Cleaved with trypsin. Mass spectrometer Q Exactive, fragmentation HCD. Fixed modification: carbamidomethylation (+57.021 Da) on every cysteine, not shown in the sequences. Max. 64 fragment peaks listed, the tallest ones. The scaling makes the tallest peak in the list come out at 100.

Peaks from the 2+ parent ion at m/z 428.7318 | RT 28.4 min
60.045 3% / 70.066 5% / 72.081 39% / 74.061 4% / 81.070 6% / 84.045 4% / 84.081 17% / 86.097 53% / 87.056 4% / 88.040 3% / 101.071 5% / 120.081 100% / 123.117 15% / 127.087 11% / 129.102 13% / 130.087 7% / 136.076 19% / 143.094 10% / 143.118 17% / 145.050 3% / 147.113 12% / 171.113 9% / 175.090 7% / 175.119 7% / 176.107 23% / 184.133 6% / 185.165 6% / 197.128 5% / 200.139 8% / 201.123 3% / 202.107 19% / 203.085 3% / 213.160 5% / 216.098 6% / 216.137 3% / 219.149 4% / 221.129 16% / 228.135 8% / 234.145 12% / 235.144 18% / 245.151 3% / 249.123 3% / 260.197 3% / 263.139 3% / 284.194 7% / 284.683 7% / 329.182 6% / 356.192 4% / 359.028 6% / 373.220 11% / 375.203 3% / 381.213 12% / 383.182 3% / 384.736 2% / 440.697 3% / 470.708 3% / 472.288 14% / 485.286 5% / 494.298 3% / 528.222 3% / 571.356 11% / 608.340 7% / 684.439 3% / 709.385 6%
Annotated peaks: [(147.11, "y1"), (234.15, "y2"), (381.21, "y3"), (494.30, "y4"), (608.34, "y5"), (709.39, "y6"), (249.12, "b2"), (129.10, "y1-H2O"), (130.09, "y1-NH3"), (216.14, "y2-H2O"), (221.13, "a2"), (329.18, "int TNL"), (375.20, "int NLF"), (60.05, "imm S"), (74.06, "imm T"), (84.08, "imm K-NH3"), (86.10, "imm L/I"), (87.06, "imm N"), (120.08, "imm F")]
Interpretation: FTNLFSK (prob. 95%)
Mods: none | Chemical formula: C41H61N9O11 | Monoisotopic mass: 855.4491 Da | Error: -0.0 ppm | Share of listed intensity explained: 44% | Cleavages seen: 6 of 6 | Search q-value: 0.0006 | Observed mass: 855.449 Da | Termini: one end was not made by the enzyme | Order taken from the database: none